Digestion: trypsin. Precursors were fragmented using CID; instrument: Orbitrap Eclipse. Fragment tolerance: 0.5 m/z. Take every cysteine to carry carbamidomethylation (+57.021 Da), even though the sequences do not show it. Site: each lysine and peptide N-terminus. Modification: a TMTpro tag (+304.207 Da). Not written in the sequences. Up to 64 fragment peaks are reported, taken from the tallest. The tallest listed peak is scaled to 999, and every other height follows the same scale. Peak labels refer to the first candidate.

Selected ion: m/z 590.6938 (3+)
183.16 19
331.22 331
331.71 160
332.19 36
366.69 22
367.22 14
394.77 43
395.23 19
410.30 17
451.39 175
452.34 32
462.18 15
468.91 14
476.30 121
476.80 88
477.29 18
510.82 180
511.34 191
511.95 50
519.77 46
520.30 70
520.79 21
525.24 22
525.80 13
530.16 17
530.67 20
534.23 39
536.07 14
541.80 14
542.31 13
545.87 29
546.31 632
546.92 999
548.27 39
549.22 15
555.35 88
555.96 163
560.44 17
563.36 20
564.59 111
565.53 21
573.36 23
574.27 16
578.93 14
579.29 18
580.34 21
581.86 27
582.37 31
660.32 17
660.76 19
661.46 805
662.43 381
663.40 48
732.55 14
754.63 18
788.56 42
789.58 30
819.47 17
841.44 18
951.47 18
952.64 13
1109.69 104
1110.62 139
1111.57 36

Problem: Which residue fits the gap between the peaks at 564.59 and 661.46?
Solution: They sit 96.87 apart, and that matches proline (P) (residue mass 97.05).

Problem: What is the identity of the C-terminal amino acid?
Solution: The residue is lysine (K).

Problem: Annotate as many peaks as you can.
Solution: y3 2+ 331.22, y1 451.39, y1 isotope 452.34, b5 2+ 476.30, b6-H2O 2+ 510.82, b6 2+ 519.77, b2 or b7-H2O 2+ 546.31, y7 2+ 548.27, b7 2+ 555.35, y2 564.59, y2 isotope 565.53, y3 661.46, y3 isotope 662.43, b4 788.56, b7 1109.69

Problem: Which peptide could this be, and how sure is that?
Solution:
1) LQEIYSAPIK (almost certain)

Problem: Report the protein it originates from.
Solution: Inosine-5'-monophosphate dehydrogenase (KY5_4859, A0A291QED8), residues 123 to 132.

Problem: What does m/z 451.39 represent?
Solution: m/z 451.39 is y1: the last residue (K), charge 1+.